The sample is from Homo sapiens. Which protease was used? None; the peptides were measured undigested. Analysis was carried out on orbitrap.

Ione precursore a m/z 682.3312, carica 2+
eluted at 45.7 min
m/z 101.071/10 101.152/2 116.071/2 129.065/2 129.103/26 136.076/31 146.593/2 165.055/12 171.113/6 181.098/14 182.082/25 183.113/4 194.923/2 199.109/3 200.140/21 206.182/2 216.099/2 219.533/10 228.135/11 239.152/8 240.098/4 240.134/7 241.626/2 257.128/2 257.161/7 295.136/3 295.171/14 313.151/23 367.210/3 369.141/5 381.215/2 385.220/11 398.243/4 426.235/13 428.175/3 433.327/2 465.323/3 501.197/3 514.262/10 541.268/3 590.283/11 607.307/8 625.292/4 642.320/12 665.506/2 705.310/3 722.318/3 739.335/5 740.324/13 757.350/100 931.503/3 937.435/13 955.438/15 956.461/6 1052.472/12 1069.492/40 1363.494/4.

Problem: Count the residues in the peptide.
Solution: Residues: 11.

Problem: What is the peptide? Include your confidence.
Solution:
1) KQQEQDPTNLY [secure]

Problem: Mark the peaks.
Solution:
ion	m/z
y1+	182.08
y5+	607.31
b2+	257.16
b3+	385.22
b4+	514.26
b5+	642.32
b6+	757.35
b9+	1069.49
y5-NH3+	590.28
y6-NH3+	705.31
b2-H2O+	239.15
b2-NH3+	240.13
b3-H2O+	367.21
b5-NH3+	625.29
b5-NH3++	313.15
b6-H2O+	739.34
b6-NH3+	740.32
b8-H2O+	937.44
b9-NH3+	1052.47
int. PT-CO	171.11
int. PT-H2O	181.10
int. PT	199.11
int. NL-CO	200.14
int. TN	216.10
int. NL	228.14
int. PTNL	426.24
int. DPTN	428.18
int. QEQD	501.20
immonium Q	101.07
immonium Y	136.08

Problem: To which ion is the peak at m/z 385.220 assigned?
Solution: m/z 385.220 = b3+; the first 3 residues (KQQ), charge 1+.

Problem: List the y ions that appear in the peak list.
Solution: y1 and y5.

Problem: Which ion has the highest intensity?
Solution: m/z 757.350 is b6+: the first 6 residues (KQQEQD), charge 1+.

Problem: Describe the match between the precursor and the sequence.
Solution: We calculate m/z 682.3281, so the error is +4.6 ppm.